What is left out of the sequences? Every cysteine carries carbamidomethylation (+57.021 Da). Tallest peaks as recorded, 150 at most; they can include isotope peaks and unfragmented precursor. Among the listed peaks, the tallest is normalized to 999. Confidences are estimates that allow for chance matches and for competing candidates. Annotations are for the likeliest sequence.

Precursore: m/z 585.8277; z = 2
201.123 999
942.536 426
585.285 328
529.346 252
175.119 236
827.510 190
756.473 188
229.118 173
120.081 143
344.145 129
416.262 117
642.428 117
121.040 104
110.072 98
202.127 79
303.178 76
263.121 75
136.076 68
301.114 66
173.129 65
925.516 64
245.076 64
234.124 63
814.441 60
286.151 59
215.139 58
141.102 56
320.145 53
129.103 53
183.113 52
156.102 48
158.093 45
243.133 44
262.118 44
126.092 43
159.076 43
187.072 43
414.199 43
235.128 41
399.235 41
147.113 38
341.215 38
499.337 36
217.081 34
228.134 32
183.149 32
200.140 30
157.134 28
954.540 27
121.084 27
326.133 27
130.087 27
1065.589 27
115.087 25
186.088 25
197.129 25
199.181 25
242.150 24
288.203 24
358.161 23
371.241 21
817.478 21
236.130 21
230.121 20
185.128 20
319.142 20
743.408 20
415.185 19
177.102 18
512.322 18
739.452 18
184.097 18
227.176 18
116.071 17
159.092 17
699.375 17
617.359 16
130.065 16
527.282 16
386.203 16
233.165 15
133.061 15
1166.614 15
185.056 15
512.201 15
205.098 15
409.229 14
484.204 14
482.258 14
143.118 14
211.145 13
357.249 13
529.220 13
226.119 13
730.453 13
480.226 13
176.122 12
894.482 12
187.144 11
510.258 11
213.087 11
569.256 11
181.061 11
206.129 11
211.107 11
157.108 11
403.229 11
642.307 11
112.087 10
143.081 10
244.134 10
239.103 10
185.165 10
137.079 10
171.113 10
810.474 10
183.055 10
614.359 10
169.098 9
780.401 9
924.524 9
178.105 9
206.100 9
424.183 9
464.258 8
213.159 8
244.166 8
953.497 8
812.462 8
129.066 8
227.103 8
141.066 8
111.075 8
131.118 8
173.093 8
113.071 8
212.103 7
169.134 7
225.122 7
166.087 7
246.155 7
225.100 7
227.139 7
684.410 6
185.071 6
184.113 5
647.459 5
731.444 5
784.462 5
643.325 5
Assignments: 201.12 is a2 | 942.54 is y8 | 529.35 is y4 | 175.12 is y1 | 827.51 is y7 | 756.47 is y6 | 229.12 is b2 | 344.15 is b3 | 416.26 is y3 | 642.43 is y5 | 202.13 is a2 13C | 303.18 is y2 | 301.11 is internal-DAN | 925.52 is y8-NH3 | 286.15 is y2-NH3 | 158.09 is y1-NH3 | 159.08 is internal-DA-CO | 187.07 is internal-DA | 414.20 is internal-IDAN | 399.24 is y3-NH3 | 228.13 is internal-NI | 200.14 is internal-NI-CO | 326.13 is b3-H2O | 186.09 is internal-AN | 199.18 is internal-IL-CO | 242.15 is internal-LQ | 230.12 is b2 13C | 415.19 is b4 | 512.32 is y4-NH3 | 739.45 is y6-NH3 | 227.18 is internal-IL | 512.20 is b5-NH3 | 529.22 is b5 | 176.12 is y1 13C | 211.11 is b2-H2O | 157.11 is y1-H2O | 642.31 is b6 | 112.09 is immonium R-NH3 | 924.52 is y8-H2O
Sequences that fit: {"DIDANILLQR": "very high, 99%"}
Modifications: none
Calculated monoisotopic mass: 1169.6404 Da
Error: +0.4 ppm
Bonds covered: 8 of 9
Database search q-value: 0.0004
Stretches of unproven order: D1-I2

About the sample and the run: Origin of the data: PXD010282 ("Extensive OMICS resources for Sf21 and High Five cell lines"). Species listed for the study: Spodoptera frugiperda and Trichoplusia ni. The sample: strain: Sf21; material: cells; extract: tryptic peptides, high pH reversed-phase prefractionated; method: MaxQuant Andromeda peak list, HCD FTMS. Digestion of the proteins employed trypsin. Charge deconvolution was applied to those fragments whose charge was readable.